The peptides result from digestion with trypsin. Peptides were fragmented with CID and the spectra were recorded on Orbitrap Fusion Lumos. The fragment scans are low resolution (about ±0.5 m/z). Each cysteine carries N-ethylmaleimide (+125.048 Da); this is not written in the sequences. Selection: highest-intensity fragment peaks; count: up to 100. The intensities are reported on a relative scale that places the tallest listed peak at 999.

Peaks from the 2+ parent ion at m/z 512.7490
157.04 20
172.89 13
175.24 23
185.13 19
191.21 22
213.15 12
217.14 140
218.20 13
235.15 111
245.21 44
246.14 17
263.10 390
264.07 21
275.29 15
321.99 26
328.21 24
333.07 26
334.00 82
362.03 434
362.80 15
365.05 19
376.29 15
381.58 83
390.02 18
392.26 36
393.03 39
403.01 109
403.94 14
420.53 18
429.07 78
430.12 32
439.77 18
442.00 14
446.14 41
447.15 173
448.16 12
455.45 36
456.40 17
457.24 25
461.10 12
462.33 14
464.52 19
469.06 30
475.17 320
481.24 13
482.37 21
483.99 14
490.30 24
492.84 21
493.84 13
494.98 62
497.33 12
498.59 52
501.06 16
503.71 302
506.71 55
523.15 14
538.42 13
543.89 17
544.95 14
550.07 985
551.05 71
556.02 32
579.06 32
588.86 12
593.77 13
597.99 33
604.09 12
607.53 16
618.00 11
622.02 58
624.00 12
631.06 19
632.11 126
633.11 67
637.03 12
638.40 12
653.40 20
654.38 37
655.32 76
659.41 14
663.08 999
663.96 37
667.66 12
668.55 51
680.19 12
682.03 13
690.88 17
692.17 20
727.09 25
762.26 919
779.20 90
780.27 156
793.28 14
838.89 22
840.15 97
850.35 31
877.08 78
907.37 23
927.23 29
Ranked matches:
1. FDVIFCR 0.99
Mass error: -1.3 ppm
Share of listed intensity explained: 67%
Stretches of unproven order: F1-D2
Fragment matches: a2 = 235.15, b2 = 263.10, a3 = 334.00, b3 = 362.03, y5++ = 381.58, y2 = 403.01, y2 13C = 403.94, a4 = 447.15, b4-H2O = 457.24, b4 = 475.17, precursor-H2O++ = 503.71, y3 = 550.07, y3 13C = 551.05, y4 = 663.08, y4 13C = 663.96, y5 = 762.26, b6 = 850.35